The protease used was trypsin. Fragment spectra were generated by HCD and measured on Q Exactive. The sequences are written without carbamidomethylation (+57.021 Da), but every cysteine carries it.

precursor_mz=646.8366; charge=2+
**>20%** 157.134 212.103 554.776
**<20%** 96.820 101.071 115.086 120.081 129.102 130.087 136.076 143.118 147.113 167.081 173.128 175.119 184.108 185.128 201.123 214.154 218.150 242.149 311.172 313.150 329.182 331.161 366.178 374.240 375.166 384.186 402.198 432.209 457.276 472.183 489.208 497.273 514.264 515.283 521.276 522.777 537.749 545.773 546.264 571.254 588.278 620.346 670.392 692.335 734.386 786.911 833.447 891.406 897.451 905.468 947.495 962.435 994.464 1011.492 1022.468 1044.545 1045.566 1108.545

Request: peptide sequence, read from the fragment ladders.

The precursor sits at m/z 646.8366 with charge 2+, so the neutral mass is 1291.659 Da.

y series, C-terminal end first, starting from the mass of water plus a proton (19.018):
y1 147.113: +128.095 = K
y2 218.150: +71.037 = A
y? 374.240: +156.090 = a gap that could be R, or G + V
y? 521.276: +147.036 = M(+15.99)
y? 620.346: +99.070 = V
y? 734.386: +114.040 = N
y? 897.451: +163.065 = Y
y? 1011.492: +114.041 = N
y? 1108.545: +97.053 = P
From the last y ion up to MH+: 184.12 = a gap that could be A + L/I

What the steps support is <gap 184.12>PNYNVM[Oxidation]<gap 156.090>AK; they leave the rest open.

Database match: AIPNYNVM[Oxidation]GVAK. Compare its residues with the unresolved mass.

The gap of 184.12 is AI, calculated 184.121.
The gap of 156.090 is GV, calculated 156.090.
Peptide mass: 1291.659 Da (calculated).

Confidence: 99%
Assigned peaks: 554.78 y_10^2+; 212.10 internal PN; 157.13 a_2; 522.78 y_10-CH4SO^2+; 897.45 y_8; 1108.55 y_10; 546.26 y_10-NH3^2+; 1011.49 y_9; 734.39 y_7; 218.15 y_2; 185.13 b_2; 521.28 y_5; 1044.55 y_10-CH4SO; 129.10 y_1-H2O; 375.17 internal PNY; 147.11 y_1; 184.11 internal PN-CO; 374.24 y_4; 833.45 y_8-CH4SO; 136.08 imm. Y; 620.35 y_6; 489.21 internal PNYN; 947.50 y_9-CH4SO; 588.28 internal PNYNV; 130.09 y_1-NH3; 201.12 y_2-NH3; 670.39 y_7-CH4SO; 457.28 y_5-CH4SO; 994.46 y_9-NH3